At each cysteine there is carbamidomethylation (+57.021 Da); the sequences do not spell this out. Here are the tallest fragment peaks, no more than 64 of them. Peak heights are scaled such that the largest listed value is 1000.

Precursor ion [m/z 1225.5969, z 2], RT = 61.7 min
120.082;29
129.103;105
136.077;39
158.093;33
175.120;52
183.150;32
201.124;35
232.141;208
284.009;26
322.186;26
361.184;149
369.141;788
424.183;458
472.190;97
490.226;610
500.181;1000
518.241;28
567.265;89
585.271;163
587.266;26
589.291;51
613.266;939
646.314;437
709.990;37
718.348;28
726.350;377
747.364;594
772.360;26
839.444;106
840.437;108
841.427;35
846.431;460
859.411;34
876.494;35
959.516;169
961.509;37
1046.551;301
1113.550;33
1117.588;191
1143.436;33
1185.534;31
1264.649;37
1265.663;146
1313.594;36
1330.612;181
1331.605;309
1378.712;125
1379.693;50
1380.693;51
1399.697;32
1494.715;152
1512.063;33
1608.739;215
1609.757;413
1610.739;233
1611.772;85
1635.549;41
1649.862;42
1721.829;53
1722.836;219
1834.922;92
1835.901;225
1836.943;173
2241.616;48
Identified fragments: 175.120 y1, 232.141 y2, 361.184 y3, 490.226 y4, 589.291 y5, 646.314 y6, 747.364 y7, 846.431 y8, 959.516 y9, 1046.551 y10, 1117.588 y11, 1264.649 y12, 1378.712 y13, 1608.739 y15, 1721.829 y16, 1834.922 y17, 158.093 a2, 120.082 Imm-F
Potential peptides:
#1 NAADMILLDDNFASIVTGVEQ[Deamidated]GR (0.99)
Calculated mass: 2449.1795 Da; Precursor mass error: -0.1 ppm; Matched intensity: 34%; Protein: Potassium-transporting ATPase alpha chain 1 (ATP4A, P20648); Location: 755-777; Taxon: Homo sapiens; Measured neutral mass: 2449.179 Da

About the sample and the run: The sample derives from Homo sapiens. Digestion enzyme: trypsin. Precursor fragmentation: HCD.